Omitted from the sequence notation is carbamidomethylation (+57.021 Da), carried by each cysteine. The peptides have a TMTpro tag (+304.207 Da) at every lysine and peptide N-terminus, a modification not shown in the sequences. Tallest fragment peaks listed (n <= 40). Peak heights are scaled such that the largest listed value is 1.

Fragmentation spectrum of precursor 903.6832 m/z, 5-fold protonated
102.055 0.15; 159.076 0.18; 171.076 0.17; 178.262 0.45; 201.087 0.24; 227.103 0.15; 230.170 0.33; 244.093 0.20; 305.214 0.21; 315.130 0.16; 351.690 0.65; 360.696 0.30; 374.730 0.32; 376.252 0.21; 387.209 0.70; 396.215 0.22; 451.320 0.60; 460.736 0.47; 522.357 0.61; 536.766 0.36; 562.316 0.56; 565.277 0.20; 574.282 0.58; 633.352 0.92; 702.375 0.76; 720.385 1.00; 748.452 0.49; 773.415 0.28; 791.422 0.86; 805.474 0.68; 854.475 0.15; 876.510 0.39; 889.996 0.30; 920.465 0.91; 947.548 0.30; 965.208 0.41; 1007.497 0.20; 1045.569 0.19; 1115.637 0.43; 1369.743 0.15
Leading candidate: AGEASAESTGAADGAAPEEGEAKKTEAPAAAGPEAK (0.90)
Modified residues: only the fixed ones
Elemental formula: C167[13C]28H317N43[15N]8O69
Calculated mass: 4513.3566 Da
Explained intensity: 68%
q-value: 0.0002
Protein: Brain acid soluble protein 1 (Basp1, Q91XV3)
Protein's organism: Mus musculus
Observed mass: 4513.380 Da
Fragment annotation:
451.320,y1
522.357,y2
748.452,y4
374.730,y4++
805.474,y5
876.510,y6
947.548,y7
1115.637,y9
965.208,y20+++
376.252,b1
562.316,b3
633.352,b4
720.385,b5
791.422,b6
920.465,b7
1007.497,b8
702.375,b5-H2O
773.415,b6-H2O
159.076,internal-AS
201.087,internal-EA
227.103,internal-PE
244.093,internal-ADG
315.130,internal-GAAD
102.055,E immonium
305.214,tag ion

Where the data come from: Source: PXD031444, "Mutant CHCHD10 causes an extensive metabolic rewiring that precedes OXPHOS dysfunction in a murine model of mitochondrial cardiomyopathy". The sample material stems from Mus musculus. Conditions of this sample: material: heart. Digestion of the proteins employed trypsin. Instrument and fragmentation method: Orbitrap Fusion Lumos, HCD.